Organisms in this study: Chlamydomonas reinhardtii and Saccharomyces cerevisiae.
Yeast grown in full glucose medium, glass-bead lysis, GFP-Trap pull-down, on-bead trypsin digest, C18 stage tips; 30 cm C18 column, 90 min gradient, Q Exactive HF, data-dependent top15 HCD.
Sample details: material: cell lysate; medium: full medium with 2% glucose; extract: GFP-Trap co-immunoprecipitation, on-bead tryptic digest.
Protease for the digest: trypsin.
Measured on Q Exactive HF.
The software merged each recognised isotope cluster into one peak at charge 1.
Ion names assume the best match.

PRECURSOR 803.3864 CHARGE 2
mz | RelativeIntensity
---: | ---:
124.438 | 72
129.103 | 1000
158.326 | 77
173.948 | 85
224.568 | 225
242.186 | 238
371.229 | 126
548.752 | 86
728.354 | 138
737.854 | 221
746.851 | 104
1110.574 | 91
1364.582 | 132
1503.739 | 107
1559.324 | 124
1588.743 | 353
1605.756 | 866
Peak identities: 1364.582 -> y12; 746.851 -> y13++ +K; 242.186 -> b2 +LK; 371.229 -> b3 +E; 737.854 -> y13-H2O++; 728.354 -> b13-NH3++
Rank 1: LKEVAEVIDLC[+57.0215]DSD (0.60)